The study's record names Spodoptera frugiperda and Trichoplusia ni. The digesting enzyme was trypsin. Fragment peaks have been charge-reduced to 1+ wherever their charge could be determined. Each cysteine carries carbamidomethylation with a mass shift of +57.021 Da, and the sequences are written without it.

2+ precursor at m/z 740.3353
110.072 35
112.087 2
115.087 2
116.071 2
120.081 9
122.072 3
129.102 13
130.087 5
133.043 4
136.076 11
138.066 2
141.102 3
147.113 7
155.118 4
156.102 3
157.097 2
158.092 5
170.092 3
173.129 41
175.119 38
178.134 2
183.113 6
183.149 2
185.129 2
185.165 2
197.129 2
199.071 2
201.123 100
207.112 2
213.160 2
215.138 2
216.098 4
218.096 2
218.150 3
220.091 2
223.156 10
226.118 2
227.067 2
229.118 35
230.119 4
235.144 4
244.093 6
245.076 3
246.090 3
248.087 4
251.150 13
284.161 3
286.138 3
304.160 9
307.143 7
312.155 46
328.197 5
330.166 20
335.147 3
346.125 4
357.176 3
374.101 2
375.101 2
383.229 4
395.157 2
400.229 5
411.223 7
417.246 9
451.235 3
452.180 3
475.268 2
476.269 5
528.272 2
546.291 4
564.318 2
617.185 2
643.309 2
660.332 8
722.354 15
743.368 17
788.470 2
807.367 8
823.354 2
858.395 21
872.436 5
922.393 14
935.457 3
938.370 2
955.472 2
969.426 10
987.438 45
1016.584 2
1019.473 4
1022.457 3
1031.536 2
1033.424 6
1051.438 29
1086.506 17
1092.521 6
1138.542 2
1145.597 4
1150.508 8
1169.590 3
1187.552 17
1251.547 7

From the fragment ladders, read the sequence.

Since the precursor at m/z 740.3353 has charge 2+, its neutral mass is 1478.656 Da.

y series from the C-terminal end, starting value H2O + H+ (19.018):
y1 175.119: +156.101 = R
y2 304.160: +129.041 = E
y3 417.246: +113.086 = L/I
y4 546.291: +129.045 = E
y5 660.332: +114.041 = N
y6 807.367: +147.035 = M(+15.99)
y7 922.393: +115.026 = D
y8 1051.438: +129.045 = E
y9 1150.508: +99.070 = V
y10 1251.547: +101.039 = T
From the last y ion to the intact peptide (MH+): 228.12 = a gap, perhaps D + L/I, or E + V

Start at 1.007 (a proton) and follow the b series from the N-terminus:
b2 229.118: +228.111 = a gap, perhaps D + L/I, or E + V, or M + P
b3 330.166: +101.048 = T

What the steps support is [228.111 Da]TVEDM(ox)NELER; they leave the rest open. Any L could be I.

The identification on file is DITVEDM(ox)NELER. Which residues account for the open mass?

DI weighs 228.111, for the gap of 228.111.
Peptide mass: 1478.656 Da (calculated).

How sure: near certain
Explained peaks: 201.123 = a2, 312.155 = b3-H2O, 987.438 = y8-CH4SO, 175.119 = y1, 229.118 = b2, 1051.438 = y8, 858.395 = y7-CH4SO, 330.166 = b3, 1086.506 = y9-CH4SO, 743.368 = y6-CH4SO, 1187.552 = y10-CH4SO, 922.393 = y7, 417.246 = y3, 304.160 = y2, 660.332 = y5, 807.367 = y6, 1150.508 = y9, 411.223 = b4-H2O, 1251.547 = y10, 1033.424 = y8-H2O, 244.093 = NE internal, 158.092 = y1-NH3, 546.291 = y4, 216.098 = NE-CO internal, 357.176 = NEL internal, 245.076 = ED internal, 112.087 = Imm-R-NH3, 643.309 = y5-NH3, 197.129 = IT-H2O internal, 215.138 = IT internal, 227.067 = ED-H2O internal